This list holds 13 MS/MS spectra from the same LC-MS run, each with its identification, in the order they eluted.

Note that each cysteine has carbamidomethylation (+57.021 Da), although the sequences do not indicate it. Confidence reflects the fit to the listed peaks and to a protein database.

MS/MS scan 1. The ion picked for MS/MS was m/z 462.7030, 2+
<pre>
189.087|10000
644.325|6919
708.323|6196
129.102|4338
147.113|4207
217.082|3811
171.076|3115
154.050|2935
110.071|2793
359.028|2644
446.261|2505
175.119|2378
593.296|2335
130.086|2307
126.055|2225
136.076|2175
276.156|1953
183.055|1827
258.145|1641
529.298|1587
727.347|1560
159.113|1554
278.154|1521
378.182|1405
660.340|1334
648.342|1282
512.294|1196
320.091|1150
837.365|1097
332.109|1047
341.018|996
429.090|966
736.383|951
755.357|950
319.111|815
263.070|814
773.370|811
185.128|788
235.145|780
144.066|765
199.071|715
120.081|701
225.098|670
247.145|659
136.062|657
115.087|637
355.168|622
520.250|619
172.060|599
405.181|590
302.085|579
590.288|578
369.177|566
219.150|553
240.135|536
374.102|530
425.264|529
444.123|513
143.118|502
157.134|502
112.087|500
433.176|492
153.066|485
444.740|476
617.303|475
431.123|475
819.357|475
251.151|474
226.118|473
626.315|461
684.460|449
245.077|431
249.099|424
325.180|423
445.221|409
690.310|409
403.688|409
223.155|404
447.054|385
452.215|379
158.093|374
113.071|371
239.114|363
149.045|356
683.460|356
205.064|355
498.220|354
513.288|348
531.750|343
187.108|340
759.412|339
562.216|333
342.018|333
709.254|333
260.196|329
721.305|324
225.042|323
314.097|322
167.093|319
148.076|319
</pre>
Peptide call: SEDM(ox)GLEK
Estimated confidence: 99%
Other contenders: none found
Peak identities: 129.10: y1-H2O; 130.09: y1-NH3; 147.11: y1; 189.09: a2; 199.07: b2-H2O; 217.08: b2; 258.15: y2-H2O; 276.16: y2; 314.10: b3-H2O; 320.09: internal DM(ox)G; 332.11: b3; 433.18: internal DM(ox)GL; 446.26: y4; 529.30: y5-CH4SO; 593.30: y5; 644.33: y6-CH4SO; 690.31: y6-H2O; 708.32: y6; 773.37: y7-CH4SO; 819.36: y7-H2O; 837.37: y7

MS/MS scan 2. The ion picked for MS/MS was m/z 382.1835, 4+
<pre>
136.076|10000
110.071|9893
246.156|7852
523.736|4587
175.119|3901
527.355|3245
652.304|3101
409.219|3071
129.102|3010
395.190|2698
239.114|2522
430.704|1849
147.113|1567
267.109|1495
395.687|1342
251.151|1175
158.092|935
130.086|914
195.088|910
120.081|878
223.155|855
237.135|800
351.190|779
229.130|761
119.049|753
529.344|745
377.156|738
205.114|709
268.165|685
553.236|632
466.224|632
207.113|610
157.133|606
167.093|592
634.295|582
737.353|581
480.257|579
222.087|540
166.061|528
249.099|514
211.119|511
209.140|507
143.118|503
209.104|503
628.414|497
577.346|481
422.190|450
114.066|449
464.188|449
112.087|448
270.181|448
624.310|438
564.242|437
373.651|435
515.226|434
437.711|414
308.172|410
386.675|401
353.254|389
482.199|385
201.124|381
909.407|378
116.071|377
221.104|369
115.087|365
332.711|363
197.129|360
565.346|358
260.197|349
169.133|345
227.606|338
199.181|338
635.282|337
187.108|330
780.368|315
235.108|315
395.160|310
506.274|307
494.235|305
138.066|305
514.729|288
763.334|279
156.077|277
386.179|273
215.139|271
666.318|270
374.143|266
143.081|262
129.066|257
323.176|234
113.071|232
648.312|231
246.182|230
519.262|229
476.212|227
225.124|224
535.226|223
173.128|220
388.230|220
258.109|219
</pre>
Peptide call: HEQSAVHAADAYAR
Estimated confidence: 99%
Other contenders: none found
Peak identities: 110.07: Imm-H; 112.09: Imm-R-NH3; 115.09: internal AA-CO; 136.08: Imm-Y; 143.08: internal AA; 158.09: y1-NH3; 175.12: y1; 205.11: y3²⁺; 207.11: internal AY-CO; 209.10: internal HA; 209.14: internal VH-CO; 229.13: y2-NH3; 235.11: internal AY; 237.14: internal VH; 239.11: a2; 246.16: y2; 249.10: b2-H2O; 258.11: internal EQ; 267.11: b2; 308.17: internal AVH; 377.16: b3-H2O; 386.18: b7-H2O²⁺; 386.68: b7-NH3²⁺; 395.19: b7²⁺; 409.22: y3; 422.19: b8-NH3²⁺; 430.70: b8²⁺; 437.71: y8²⁺; 464.19: b4-H2O; 466.22: b9²⁺; 480.26: y4; 482.20: b4; 514.73: b10-H2O²⁺; 515.23: b10-NH3²⁺; 523.74: b10²⁺; 535.23: b5-H2O; 553.24: b5; 624.31: a6; 634.30: b6-H2O; 635.28: b6-NH3; 648.31: y6-H2O; 652.30: b6; 666.32: y6; 737.35: y7

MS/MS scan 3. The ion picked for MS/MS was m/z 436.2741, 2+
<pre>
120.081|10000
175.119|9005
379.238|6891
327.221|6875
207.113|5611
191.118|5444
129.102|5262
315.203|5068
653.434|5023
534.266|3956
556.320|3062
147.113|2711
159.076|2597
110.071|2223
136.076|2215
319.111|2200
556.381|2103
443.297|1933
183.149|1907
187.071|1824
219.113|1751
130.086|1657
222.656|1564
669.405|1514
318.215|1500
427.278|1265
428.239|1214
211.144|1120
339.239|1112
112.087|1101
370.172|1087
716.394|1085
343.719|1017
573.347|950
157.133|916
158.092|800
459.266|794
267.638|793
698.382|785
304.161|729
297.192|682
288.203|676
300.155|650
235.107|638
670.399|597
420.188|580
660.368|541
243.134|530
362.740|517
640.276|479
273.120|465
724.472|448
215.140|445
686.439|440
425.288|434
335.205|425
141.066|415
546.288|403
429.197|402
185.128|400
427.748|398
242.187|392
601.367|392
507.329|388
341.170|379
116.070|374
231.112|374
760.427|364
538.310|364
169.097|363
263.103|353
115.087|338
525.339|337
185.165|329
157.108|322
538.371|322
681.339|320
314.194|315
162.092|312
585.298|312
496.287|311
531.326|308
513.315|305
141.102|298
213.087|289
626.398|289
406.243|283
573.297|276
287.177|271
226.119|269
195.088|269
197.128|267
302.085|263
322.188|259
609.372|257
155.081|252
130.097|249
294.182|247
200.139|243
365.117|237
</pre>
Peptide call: FAPLKPAK
Estimated confidence: 99%
Other contenders: none found
Peak identities: 120.08: Imm-F; 129.10: y1-H2O; 130.09: y1-NH3; 147.11: y1; 191.12: a2; 200.14: y2-H2O; 219.11: b2; 297.19: y3-H2O; 315.20: y3; 327.22: y6²⁺; 339.24: internal PLK; 362.74: y7²⁺; 425.29: y4-H2O; 443.30: y4; 507.33: internal PLKPA; 556.38: y5; 653.43: y6; 724.47: y7

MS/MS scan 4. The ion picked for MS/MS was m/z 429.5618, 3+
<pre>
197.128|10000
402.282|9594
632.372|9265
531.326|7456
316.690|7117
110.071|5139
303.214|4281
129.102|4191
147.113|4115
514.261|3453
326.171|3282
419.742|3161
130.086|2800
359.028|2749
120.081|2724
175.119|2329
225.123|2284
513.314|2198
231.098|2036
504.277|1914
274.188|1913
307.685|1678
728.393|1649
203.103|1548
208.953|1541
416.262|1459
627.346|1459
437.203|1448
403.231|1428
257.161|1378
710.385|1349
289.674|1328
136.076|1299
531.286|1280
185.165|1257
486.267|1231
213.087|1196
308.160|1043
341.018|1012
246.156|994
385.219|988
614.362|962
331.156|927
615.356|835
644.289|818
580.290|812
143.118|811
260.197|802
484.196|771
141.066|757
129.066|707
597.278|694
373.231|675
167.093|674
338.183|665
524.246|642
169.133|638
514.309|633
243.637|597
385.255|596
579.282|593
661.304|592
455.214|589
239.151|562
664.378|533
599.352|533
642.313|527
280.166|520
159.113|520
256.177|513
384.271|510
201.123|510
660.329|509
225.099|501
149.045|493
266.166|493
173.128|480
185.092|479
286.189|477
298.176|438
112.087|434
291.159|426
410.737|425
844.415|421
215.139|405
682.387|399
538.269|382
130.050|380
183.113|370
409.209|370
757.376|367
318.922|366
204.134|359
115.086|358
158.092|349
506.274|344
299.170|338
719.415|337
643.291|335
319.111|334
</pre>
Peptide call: VREELEDGIAR
Estimated confidence: 90%
Other contenders: none found
Peak identities: 112.09: Imm-R-NH3; 120.08: b2-NH3²⁺; 158.09: y1-NH3; 175.12: y1; 239.15: b2-NH3; 246.16: y2; 256.18: b2; 385.22: b3; 416.26: y4; 486.27: a4; 514.26: b4; 531.29: y5; 599.35: a5; 627.35: b5; 660.33: y6

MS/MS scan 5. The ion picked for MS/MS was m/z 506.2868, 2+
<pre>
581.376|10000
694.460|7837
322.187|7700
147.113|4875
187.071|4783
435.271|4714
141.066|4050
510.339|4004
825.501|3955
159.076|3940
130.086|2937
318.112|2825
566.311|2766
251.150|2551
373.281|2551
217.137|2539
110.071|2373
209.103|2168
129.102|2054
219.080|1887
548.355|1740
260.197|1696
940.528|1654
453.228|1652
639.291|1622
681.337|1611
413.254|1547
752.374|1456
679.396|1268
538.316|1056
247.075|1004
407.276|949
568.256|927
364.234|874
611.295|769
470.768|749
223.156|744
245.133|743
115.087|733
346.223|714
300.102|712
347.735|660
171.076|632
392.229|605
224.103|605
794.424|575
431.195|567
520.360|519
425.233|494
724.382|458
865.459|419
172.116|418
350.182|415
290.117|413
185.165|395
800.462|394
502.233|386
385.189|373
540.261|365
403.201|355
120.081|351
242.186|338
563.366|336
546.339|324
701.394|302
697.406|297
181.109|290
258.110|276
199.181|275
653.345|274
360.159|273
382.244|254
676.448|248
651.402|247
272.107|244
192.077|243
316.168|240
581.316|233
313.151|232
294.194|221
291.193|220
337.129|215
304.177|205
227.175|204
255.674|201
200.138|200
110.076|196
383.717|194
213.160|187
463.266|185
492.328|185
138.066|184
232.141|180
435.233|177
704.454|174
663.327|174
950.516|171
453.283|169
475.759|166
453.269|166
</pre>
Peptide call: ADMLAHLLK
Estimated confidence: 99%
Other contenders: none found
Peak identities: 110.07: Imm-H; 129.10: y1-H2O; 130.09: y1-NH3; 147.11: y1; 159.08: a2; 181.11: internal AH-CO; 187.07: b2; 199.18: internal LL-CO; 209.10: internal AH; 217.14: internal ML-CO; 219.08: internal DM-CO; 223.16: internal HL-CO; 227.18: internal LL; 242.19: y2-H2O; 245.13: internal ML; 247.08: internal DM; 251.15: internal HL; 255.67: y4²⁺; 260.20: y2; 290.12: a3; 291.19: y5²⁺; 300.10: b3-H2O; 316.17: internal MLA; 318.11: b3; 322.19: internal LAH; 347.74: y6²⁺; 360.16: internal DML; 364.23: internal HLL; 373.28: y3; 403.20: a4; 413.25: y7²⁺; 431.20: b4; 435.27: internal LAHL; 453.23: internal MLAH; 470.77: y8²⁺; 492.33: y4-H2O; 502.23: b5; 510.34: y4; 581.38: y5; 611.30: a6; 639.29: b6; 694.46: y6; 724.38: a7; 752.37: b7; 825.50: y7; 865.46: b8; 940.53: y8

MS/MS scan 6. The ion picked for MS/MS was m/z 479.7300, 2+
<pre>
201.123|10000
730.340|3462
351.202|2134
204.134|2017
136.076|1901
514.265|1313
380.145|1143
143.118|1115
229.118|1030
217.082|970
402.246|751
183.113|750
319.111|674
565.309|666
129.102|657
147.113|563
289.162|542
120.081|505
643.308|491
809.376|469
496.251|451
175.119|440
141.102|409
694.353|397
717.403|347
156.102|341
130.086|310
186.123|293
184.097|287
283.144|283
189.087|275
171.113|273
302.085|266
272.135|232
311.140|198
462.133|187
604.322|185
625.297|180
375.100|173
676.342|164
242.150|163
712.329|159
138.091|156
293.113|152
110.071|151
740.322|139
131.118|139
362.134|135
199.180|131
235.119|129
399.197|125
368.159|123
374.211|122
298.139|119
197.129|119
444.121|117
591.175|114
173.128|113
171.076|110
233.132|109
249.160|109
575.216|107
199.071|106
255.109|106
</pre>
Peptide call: DLSEYFGK
Estimated confidence: 99%
Other contenders: none found
Peak identities: 120.08: Imm-F; 129.10: y1-H2O; 130.09: y1-NH3; 136.08: Imm-Y; 147.11: y1; 186.12: y2-H2O; 189.09: internal SE-CO; 199.07: internal SE-H2O; 201.12: a2; 204.13: y2; 217.08: internal SE; 229.12: b2; 283.14: internal YF-CO; 293.11: internal EY; 298.14: b3-H2O; 311.14: internal YF; 351.20: y3; 362.13: internal SEY-H2O; 368.16: internal YFG; 380.15: internal SEY; 514.27: y4; 625.30: y5-H2O; 643.31: y5; 712.33: y6-H2O; 730.34: y6

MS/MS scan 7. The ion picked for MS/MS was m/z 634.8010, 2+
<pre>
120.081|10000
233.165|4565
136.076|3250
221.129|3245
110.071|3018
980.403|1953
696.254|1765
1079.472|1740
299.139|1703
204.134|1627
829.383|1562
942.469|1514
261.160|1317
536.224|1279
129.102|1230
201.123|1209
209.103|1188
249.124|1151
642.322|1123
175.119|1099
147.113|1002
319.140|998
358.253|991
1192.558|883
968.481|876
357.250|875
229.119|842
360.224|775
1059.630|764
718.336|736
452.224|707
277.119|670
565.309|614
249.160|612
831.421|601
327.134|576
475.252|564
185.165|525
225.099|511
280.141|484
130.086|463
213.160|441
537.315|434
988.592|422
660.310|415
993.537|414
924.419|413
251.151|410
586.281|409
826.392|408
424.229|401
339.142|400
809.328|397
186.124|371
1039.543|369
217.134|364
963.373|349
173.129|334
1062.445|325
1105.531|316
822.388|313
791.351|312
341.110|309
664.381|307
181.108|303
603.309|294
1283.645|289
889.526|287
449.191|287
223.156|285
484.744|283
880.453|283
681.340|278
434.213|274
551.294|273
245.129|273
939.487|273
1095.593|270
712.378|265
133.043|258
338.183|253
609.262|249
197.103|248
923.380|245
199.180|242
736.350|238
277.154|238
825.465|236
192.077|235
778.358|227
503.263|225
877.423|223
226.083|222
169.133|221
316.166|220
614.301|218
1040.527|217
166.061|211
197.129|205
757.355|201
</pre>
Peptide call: YYISQYFER
Estimated confidence: 99%
Other contenders: none found
Peak identities: 120.08: Imm-F; 136.08: Imm-Y; 175.12: y1; 299.14: a2; 327.13: b2; 829.38: y6; 942.47: y7; 1105.53: y8

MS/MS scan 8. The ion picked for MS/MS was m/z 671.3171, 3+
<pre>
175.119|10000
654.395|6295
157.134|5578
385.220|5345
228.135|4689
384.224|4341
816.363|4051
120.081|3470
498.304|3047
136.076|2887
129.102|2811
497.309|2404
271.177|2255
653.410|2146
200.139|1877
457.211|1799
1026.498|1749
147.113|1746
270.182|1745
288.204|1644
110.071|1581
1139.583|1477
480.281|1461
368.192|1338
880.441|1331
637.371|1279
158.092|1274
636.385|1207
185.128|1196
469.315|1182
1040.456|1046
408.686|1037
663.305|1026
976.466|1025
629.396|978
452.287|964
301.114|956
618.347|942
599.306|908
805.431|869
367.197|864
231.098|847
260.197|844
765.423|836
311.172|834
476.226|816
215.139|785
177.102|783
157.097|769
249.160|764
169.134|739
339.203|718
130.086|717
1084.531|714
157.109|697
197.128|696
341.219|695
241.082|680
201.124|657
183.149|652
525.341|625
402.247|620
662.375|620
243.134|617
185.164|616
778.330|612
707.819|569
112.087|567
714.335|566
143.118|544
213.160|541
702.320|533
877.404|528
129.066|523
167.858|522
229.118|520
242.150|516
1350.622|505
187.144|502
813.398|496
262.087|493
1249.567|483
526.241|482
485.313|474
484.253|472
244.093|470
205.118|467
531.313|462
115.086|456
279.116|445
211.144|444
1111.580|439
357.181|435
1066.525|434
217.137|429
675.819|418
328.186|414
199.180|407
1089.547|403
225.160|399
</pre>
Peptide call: AIGDQLTCIYVDHGFM(ox)R
Estimated confidence: 99%
Other contenders: none found
Peak identities: 110.07: Imm-H; 112.09: Imm-R-NH3; 120.08: Imm-F; 136.08: Imm-Y; 157.11: y1-H2O; 157.13: a2; 158.09: y1-NH3; 175.12: y1; 185.13: b2; 242.15: b3; 301.11: internal GDQ; 357.18: b4; 526.24: y4; 599.31: y5-CH4SO; 663.31: y5; 675.82: y11-CH4SO²⁺; 707.82: y11²⁺; 714.34: y6-CH4SO; 778.33: y6; 813.40: y7-CH4SO; 877.40: y7; 976.47: y8-CH4SO; 1040.46: y8; 1089.55: y9-CH4SO; 1350.62: y11-CH4SO

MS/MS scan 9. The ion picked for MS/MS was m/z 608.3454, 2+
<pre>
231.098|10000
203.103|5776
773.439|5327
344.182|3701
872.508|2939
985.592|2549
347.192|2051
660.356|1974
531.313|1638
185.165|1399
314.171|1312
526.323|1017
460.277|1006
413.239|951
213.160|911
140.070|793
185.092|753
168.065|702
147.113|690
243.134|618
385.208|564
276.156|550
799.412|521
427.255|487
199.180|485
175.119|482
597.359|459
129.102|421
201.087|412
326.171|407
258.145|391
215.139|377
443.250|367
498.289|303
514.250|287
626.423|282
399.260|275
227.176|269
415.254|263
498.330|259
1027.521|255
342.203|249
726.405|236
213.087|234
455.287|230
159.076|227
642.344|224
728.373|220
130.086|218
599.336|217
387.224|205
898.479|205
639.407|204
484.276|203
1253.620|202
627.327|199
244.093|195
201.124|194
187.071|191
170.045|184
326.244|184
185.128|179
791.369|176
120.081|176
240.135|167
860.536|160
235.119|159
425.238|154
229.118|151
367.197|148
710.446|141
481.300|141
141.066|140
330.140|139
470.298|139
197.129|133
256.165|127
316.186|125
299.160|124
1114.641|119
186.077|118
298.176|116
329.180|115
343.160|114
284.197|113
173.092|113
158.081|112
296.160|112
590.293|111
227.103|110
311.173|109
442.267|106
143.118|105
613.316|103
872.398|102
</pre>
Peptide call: TELVLEAIAEK
Estimated confidence: 99%
Other contenders: none found
Peak identities: 129.10: y1-H2O; 130.09: y1-NH3; 147.11: y1; 173.09: internal EA-CO; 185.13: internal AI; 185.17: internal LV-CO; 201.09: internal EA; 203.10: a2; 213.09: b2-H2O; 213.16: internal LV; 215.14: internal EL-CO; 231.10: b2; 243.13: internal EL; 256.17: internal AIA; 258.15: y2-H2O; 276.16: y2; 296.16: internal LEA-H2O; 314.17: internal LEA; 316.19: a3; 326.17: b3-H2O; 326.24: internal LVL; 329.18: y3-H2O; 342.20: internal ELV; 344.18: b3; 347.19: y3; 385.21: internal EAIA; 387.22: y7²⁺; 413.24: internal VLEA; 415.25: a4; 425.24: b4-H2O; 427.26: internal LEAI; 442.27: y4-H2O; 443.25: b4; 455.29: internal ELVL; 460.28: y4; 531.31: y5; 599.34: p-H2O²⁺; 642.34: y6-H2O; 660.36: y6; 773.44: y7; 872.51: y8; 985.59: y9; 1114.64: y10

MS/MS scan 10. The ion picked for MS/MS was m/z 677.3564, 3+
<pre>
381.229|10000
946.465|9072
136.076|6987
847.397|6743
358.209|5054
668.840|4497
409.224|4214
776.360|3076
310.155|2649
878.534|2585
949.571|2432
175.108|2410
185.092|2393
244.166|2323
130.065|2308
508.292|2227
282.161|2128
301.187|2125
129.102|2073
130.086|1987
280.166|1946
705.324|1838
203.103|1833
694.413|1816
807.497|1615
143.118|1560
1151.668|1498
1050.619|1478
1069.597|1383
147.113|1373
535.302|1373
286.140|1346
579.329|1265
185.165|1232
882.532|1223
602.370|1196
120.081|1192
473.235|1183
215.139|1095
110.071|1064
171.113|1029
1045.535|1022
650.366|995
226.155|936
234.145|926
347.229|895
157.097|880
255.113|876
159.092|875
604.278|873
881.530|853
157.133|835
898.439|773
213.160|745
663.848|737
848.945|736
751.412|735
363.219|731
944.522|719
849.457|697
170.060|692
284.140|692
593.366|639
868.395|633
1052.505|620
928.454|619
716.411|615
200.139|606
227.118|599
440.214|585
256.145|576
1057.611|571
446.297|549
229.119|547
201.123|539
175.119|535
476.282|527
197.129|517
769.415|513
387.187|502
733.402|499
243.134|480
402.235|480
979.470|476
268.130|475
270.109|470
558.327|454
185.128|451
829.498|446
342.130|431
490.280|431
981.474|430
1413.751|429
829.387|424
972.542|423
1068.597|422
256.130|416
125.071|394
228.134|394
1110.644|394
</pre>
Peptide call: GLYPWNNGAIDLNPVMKK
Estimated confidence: 90%
Other contenders: none found
Peak identities: 129.10: y1-H2O; 130.09: y1-NH3; 136.08: Imm-Y; 143.12: a2; 147.11: y1; 159.09: Imm-W; 171.11: b2; 602.37: y5; 716.41: y6; 829.50: y7; 848.95: y15²⁺; 944.52: y8; 1057.61: y9; 1413.75: y13
Apparently also in the isolation window: TTTTAAITFVLSK (2+, m/z 677.38): 203.10: b2; 234.15: y2; 347.23: y3; 446.30: y4; 593.37: y5; 694.41: y6; 807.50: y7; 878.53: y8; 949.57: y9; 1050.62: y10; 1151.67: y11

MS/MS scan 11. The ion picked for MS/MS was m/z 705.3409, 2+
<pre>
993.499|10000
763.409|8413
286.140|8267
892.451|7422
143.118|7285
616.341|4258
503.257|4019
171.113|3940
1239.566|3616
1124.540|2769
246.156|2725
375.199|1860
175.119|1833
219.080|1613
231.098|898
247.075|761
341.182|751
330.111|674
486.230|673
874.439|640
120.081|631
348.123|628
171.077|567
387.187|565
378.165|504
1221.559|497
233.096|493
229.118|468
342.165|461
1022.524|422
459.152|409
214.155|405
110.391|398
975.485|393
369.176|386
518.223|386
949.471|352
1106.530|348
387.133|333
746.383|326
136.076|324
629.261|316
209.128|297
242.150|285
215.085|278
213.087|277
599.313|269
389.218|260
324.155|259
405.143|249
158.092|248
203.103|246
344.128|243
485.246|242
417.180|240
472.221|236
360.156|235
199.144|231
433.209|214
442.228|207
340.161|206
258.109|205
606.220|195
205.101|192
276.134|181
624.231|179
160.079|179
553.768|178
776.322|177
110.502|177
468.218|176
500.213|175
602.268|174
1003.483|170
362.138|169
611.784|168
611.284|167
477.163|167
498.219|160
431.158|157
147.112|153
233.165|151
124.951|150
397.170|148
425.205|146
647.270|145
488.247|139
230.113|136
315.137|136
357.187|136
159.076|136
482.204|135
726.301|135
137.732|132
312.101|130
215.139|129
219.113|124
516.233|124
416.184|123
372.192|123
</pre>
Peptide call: GLDMTEFLQEAR
Estimated confidence: 99%
Other contenders: none found
Peak identities: 120.08: Imm-F; 143.12: a2; 158.09: y1-NH3; 171.11: b2; 175.12: y1; 203.10: internal TE-CO; 205.10: internal MT-CO; 213.09: internal TE-H2O; 214.16: internal LQ-CO; 215.09: internal MT-H2O; 219.08: internal DM-CO; 229.12: internal LD; 230.11: internal QE-CO; 231.10: internal TE; 233.10: internal MT; 242.15: internal LQ; 246.16: y2; 247.08: internal DM; 258.11: internal QE; 286.14: b3; 330.11: internal DMT-H2O; 344.13: internal MTE-H2O; 348.12: internal DMT; 357.19: y3-H2O; 360.16: internal LDM; 362.14: internal MTE; 375.20: y3; 378.17: internal TEF; 389.22: internal FLQ; 417.18: b4; 442.23: internal LQEA; 477.16: internal DMTE; 485.25: y4-H2O; 486.23: y4-NH3; 488.25: y8-H2O²⁺; 500.21: b5-H2O; 503.26: y4; 518.22: b5; 553.77: y9-H2O²⁺; 599.31: y5-NH3; 611.28: y10-H2O²⁺; 611.78: y10-H2O²⁺+i; 616.34: y5; 629.26: b6-H2O; 647.27: b6; 746.38: y6-NH3; 763.41: y6; 776.32: b7-H2O; 874.44: y7-H2O; 892.45: y7; 975.49: y8-H2O; 993.50: y8; 1106.53: y9-H2O; 1124.54: y9; 1221.56: y10-H2O; 1239.57: y10

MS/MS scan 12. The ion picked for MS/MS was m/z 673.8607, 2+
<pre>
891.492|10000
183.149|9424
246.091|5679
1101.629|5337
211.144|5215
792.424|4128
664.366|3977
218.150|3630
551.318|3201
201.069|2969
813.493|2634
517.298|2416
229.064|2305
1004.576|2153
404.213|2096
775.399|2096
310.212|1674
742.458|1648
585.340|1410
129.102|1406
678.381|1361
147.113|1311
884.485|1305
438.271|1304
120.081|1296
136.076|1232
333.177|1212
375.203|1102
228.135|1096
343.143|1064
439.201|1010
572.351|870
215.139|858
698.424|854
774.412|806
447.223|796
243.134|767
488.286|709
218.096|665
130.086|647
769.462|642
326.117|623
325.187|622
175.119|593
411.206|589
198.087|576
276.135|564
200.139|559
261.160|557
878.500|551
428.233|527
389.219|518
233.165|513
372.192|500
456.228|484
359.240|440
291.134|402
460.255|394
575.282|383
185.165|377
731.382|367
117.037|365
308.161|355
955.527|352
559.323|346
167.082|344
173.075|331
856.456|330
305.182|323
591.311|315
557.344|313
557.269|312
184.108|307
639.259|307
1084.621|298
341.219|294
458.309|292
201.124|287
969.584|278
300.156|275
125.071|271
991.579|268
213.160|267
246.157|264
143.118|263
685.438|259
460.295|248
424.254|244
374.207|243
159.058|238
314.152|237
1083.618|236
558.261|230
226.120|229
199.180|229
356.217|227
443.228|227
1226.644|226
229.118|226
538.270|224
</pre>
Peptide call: MNPIVQFLADAK
Estimated confidence: 99%
Other contenders: none found
Peak identities: 120.08: Imm-F; 129.10: y1-H2O; 130.09: y1-NH3; 147.11: y1; 183.15: internal PI-CO; 185.17: internal IV-CO; 200.14: y2-H2O; 201.12: y2-NH3; 211.14: internal PI; 213.16: internal IV; 218.10: a2; 218.15: y2; 228.14: internal VQ; 229.06: b2-NH3; 233.17: internal FL-CO; 246.09: b2; 261.16: internal FL; 276.14: internal QF; 300.16: internal LAD; 310.21: internal PIV; 325.19: internal NPI; 326.12: b3-NH3; 333.18: y3; 341.22: internal IVQ; 343.14: b3; 375.20: internal VQF; 389.22: internal QFL; 404.21: y4; 424.25: internal NPIV; 428.23: a4; 438.27: internal PIVQ; 439.20: b4-NH3; 447.22: internal FLAD; 456.23: b4; 460.26: internal QFLA; 488.29: internal IVQF; 517.30: y5; 538.27: b5-NH3; 551.32: y10²⁺; 585.34: internal PIVQF; 664.37: y6; 698.42: internal PIVQFL; 774.41: y7-H2O; 775.40: y7-NH3; 792.42: y7; 891.49: y8; 1004.58: y9; 1083.62: y10-H2O; 1084.62: y10-H2O+i; 1101.63: y10
Apparently also in the isolation window: ELLLSLPYLTGK (2+, m/z 673.90): 243.13: b2; 305.18: y3; 356.22: b3; 678.38: y6; 878.50: y8; 991.58: y9

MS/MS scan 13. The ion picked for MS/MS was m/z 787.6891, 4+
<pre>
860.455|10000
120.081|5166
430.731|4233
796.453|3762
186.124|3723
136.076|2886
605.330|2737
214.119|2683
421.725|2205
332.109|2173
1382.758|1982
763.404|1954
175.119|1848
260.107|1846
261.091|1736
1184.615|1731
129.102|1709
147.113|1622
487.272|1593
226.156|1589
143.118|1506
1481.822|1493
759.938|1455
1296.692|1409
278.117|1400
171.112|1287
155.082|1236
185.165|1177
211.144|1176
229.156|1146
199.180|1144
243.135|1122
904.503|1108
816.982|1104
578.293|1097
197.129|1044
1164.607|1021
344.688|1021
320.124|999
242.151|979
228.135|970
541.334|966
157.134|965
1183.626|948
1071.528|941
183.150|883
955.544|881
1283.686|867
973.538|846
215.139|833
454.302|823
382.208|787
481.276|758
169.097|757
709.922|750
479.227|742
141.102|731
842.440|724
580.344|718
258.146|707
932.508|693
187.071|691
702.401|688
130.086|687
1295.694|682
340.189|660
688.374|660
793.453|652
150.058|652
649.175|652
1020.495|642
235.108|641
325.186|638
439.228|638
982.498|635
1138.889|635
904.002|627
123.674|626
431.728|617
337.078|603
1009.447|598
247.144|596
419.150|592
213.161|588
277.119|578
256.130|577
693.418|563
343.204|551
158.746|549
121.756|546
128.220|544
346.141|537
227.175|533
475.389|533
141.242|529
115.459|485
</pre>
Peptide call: NVGPAGVVVVIIREDLITDDVLPGTPTM(ox)LK
Estimated confidence: 90%
Other contenders: none found
Peak identities: 129.10: y1-H2O; 130.09: y1-NH3; 147.11: y1; 186.12: a2; 214.12: b2; 228.14: internal AGV; 256.13: internal PGT; 325.19: internal VGPA; 332.11: internal TDD; 344.69: y6-H2O²⁺; 346.14: internal PTM(ox); 382.21: y7²⁺; 421.73: y8-H2O²⁺; 430.73: y8²⁺; 439.23: b5; 479.23: b6-NH3; 487.27: y9²⁺; 541.33: y5-CH4SO; 578.29: b7-NH3; 605.33: y5; 688.37: y6-H2O; 693.42: b14-H2O²⁺; 759.94: b15²⁺; 763.40: y7; 793.45: b9; 796.45: y8-CH4SO; 842.44: y8-H2O; 860.46: y8; 973.54: y9

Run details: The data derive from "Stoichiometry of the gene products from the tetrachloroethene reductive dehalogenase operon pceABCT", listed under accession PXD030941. The specimen is from Dehalobacter restrictus. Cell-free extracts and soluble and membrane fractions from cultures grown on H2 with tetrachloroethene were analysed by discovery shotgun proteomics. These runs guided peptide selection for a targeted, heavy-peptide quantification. The peptides come from proteins digested with trypsin. Instrument: Orbitrap Exploris 480; fragmentation: HCD.